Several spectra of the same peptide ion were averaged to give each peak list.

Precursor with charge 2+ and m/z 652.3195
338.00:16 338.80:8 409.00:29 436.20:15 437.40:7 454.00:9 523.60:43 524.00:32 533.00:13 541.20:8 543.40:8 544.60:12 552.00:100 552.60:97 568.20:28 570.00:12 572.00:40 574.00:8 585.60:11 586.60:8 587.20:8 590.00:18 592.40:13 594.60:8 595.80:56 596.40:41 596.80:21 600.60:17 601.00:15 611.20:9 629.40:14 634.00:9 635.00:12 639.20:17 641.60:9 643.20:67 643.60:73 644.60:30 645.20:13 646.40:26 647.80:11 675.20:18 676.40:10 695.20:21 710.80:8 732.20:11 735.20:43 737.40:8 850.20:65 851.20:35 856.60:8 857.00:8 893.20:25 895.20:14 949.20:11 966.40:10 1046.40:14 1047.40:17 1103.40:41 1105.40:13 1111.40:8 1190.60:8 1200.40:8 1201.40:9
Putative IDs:
1. LSGPVDYYAYR 99%
Chemical formula: C61H86N14O18
Calculated monoisotopic mass: 1302.6245 Da
Intensity explained: 46%
What each peak is:
y2	338.00
y3	409.00
b5-18	436.20
b5	454.00
y8^2	523.60
a6	541.20
y9^2	552.00
y4	572.00
y10^2	595.80
parent-18^2	643.60
b7	732.20
y5	735.20
y6	850.20
y6 M+1	851.20
b8	895.20
y7	949.20
b9	966.40
y8	1046.40
y9	1103.40
b10-18	1111.40
y10	1190.60

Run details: This sample is of Danio rerio origin. Fragmentation was done with CID. The fragment scans are low resolution (about ±0.5 m/z).